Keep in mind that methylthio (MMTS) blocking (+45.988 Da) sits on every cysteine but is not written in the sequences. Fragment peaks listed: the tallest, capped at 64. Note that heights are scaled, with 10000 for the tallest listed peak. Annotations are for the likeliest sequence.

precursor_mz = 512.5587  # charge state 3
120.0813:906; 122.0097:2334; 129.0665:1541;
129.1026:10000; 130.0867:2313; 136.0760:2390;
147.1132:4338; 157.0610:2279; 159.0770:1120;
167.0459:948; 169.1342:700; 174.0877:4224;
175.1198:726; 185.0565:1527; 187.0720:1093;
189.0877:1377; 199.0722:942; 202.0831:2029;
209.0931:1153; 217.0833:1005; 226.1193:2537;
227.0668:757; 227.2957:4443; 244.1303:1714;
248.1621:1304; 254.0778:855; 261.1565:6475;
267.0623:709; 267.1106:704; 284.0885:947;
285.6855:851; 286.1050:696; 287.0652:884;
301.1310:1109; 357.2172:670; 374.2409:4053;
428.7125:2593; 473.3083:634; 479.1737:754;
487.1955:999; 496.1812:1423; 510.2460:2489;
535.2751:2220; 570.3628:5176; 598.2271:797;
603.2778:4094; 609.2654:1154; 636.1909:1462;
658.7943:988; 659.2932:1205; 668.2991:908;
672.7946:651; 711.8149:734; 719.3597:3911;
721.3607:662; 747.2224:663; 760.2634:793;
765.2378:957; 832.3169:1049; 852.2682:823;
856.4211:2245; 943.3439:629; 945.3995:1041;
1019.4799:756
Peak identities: y1-H2O = 129.1026, y1-NH3 = 130.0867, immonium Y = 136.0760, y1 = 147.1132, int(EG-CO) = 159.0770, a2 = 174.0877, b2-NH3 = 185.0565, int(EG) = 187.0720, int(SE-CO) = 189.0877, int(SE-H2O) = 199.0722, b2 = 202.0831, int(SE) = 217.0833, y2-NH3 = 244.1303, y2 = 261.1565, y5(2+) = 285.6855, int(HC) = 287.0652, int(YH) = 301.1310, y3-NH3 = 357.2172, y3 = 374.2409, y7(2+) = 428.7125, y4 = 473.3083, int(GEYH) = 487.1955, y8(2+) = 510.2460, y5 = 570.3628, y10(2+) = 603.2778, y11-H2O(2+) = 658.7943, y11-H2O(2+) M+1 = 659.2932, y6 = 719.3597, y7 = 856.4211, y8 = 1019.4799
Candidate sequences:
- NSEGEYHCPVLNK	99%
Modified residues: only the fixed ones
Molecular formula: C64H98N18O22S2
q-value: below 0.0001
Measured neutral mass: 1534.654 Da
Stretches of unproven order: N1-S2, G4-E5

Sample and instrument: Species: Arabidopsis thaliana. Conditions of this sample: strain: Col-0; material: seedlings, 7-day-old; extract: streptavidin pull-down of biotinylated proteins, on-bead trypsin digest. Cleaved with trypsin. Instrument used: Orbitrap Exploris 480. Fragmentation used: HCD.